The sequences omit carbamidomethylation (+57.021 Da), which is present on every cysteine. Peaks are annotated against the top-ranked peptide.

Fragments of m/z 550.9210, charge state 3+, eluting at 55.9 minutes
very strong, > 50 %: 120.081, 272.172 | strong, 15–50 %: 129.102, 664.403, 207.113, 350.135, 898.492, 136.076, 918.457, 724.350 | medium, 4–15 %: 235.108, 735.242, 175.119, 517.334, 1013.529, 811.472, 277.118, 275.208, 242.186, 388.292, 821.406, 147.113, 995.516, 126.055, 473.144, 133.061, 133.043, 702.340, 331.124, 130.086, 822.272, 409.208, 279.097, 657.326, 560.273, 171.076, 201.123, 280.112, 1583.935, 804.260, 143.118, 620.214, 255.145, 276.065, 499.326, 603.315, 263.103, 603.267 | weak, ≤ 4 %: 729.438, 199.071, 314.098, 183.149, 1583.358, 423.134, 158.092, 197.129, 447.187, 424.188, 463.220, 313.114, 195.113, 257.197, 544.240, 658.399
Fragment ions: 120.081 is immonium F | 129.102 is y1-H2O | 130.086 is y1-NH3 | 133.043 is immonium C(cam) | 147.113 is y1 | 199.071 is b2-NH3 | 257.197 is y2-H2O | 275.208 is y2 | 313.114 is b3-H2O | 314.098 is b3-NH3 | 331.124 is b3 | 388.292 is y3 | 423.134 is DCF internal | 424.188 is FFE internal | 473.144 is b4-H2O | 499.326 is y4-H2O | 517.334 is y4 | 620.214 is b5-H2O | 664.403 is y5 | 735.242 is b6-H2O | 811.472 is y6 | 822.272 is b7-H2O | 995.516 is y8-H2O | 1013.529 is y8
Match: QSDCFDSFFELKK
Confidence: 99%
PTMs: only the fixed ones | Molecular formula: C74H107N17O24S | Precursor error: +1.0 ppm | Matched intensity: 44% | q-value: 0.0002 | From protein: Glycogen debranching enzyme (A0A3Q0KC14) | Protein positions: 74-86 | Order not shown by the fragments: Q1-D3, C4-F5, D6-S7
Probably co-isolated: AYDIPPPPVDISDPR [z=3] - 175.119 is y1 | 235.108 is b2 | 272.172 is y2 | 350.135 is b3 | 463.220 is b4 | 560.273 is b5 | 657.326 is b6 | 702.340 is y6

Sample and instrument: The material is from Schistosoma mansoni. Experimental condition: material: esophageal fragment; time: adult, 45 days after mouse infection. Digestion enzyme: trypsin.